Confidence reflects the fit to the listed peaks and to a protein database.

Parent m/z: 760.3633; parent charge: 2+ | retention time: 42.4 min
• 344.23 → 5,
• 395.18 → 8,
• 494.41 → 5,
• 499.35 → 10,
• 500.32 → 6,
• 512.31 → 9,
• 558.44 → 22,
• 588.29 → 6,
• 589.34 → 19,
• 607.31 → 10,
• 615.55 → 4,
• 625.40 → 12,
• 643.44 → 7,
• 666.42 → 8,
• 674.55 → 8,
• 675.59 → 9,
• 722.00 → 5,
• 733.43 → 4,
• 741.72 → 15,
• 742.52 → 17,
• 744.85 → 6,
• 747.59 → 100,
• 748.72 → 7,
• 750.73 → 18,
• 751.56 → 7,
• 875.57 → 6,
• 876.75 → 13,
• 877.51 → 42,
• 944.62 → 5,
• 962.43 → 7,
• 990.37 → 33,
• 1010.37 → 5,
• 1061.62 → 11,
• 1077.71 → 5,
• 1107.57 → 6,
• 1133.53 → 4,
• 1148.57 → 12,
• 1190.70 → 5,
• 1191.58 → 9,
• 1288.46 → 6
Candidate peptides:
- GLGGSSAIN[+0.9840]GFYYGR (confidence 95%)
Modifications: deamidation on N9 | Chemical formula: C68H98N18O22 | Calculated monoisotopic mass: 1518.7103 Da | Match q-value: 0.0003 | Stretches of unproven order: G1-L2, G3-S5, N9-F11, G14-R15
Fragment assignments:
* 395.18 = y3
* 558.44 = y4
* 877.51 = y7
* 990.37 = y8
* 1061.62 = y9
* 1148.57 = y10
* 675.59 = y13 2+
* 643.44 = b8
* 962.43 = b11
* 1288.46 = b13
* 666.42 = y13-H2O 2+
* 512.31 = b7-H2O
* 625.40 = b8-H2O
* 944.62 = b11-H2O
* 1107.57 = b12-H2O
* 344.23 = a5

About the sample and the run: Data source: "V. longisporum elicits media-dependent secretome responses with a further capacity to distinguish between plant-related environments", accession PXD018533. The sample was sourced from Verticillium longisporum. The sample: strain: Vl43; material: culture supernatant (exoproteome); medium: simulated xylem medium; time: 4 days in test medium after 4 days pre-culture. Digestion enzyme: trypsin. These are CID spectra acquired on LTQ Orbitrap Velos. MS2 resolution: low (0.5 m/z tolerance).